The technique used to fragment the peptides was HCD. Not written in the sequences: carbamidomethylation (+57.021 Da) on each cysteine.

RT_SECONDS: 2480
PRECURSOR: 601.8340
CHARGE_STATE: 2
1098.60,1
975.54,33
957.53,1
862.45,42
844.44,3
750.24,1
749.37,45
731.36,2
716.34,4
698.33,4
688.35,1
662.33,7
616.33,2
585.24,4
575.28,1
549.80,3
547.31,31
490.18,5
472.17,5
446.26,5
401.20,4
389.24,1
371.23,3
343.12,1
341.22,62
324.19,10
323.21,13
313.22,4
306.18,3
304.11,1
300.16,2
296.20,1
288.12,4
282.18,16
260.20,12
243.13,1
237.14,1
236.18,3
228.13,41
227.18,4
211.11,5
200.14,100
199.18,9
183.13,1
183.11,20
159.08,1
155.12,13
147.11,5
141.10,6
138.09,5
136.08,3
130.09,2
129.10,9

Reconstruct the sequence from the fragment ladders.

A precursor at m/z 601.8340 with charge 2+ means a neutral mass of 1201.653 Da.

Reading the y ions from the C-terminus, with water plus a proton (19.018) as the start:
y1 147.11: +128.09 = K
y2 260.20: +113.09 = L/I
y3 389.24: +129.04 = E
y4 446.26: +57.02 = G
y5 547.31: +101.05 = T
y6 662.33: +115.02 = D
y7 749.37: +87.04 = S
y8 862.45: +113.08 = L/I
y9 975.54: +113.09 = L/I
Delta (MH+ - last y): 227.12 = a gap, perhaps A + R, or L/I + N, or Q + V

The b series goes from the N-terminus, and its starting value is a proton (1.007):
b2 228.13: +227.12 = a gap, perhaps A + R, or L/I + N, or Q + V
b3 341.22: +113.09 = L/I

Together the steps give [227.12 Da]LLSDTGELK, with each open stretch written as its mass. Read L as L or I.

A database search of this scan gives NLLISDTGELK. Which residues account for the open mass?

227.12 Da is NL, whose residues add up to 227.127.
Peptide mass: 1201.655 Da (calculated).

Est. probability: 99%
Ions assigned:
200.14 a2
341.22 b3
749.37 y7
862.45 y8
228.13 b2
975.54 y9
547.31 y5
323.21 b3-H2O
260.20 y2
324.19 b3-NH3
199.18 LL-CO internal
129.10 y1-H2O
662.33 y6
446.26 y4
147.11 y1
211.11 b2-NH3
401.20 TGEL internal
313.22 a3
288.12 TGE internal
227.18 LL internal
371.23 y3-H2O
844.44 y8-H2O
130.09 y1-NH3
731.36 y7-H2O
300.16 GEL internal
159.08 TG internal
389.24 y3
957.53 y9-H2O
243.13 EL internal
304.11 SDT internal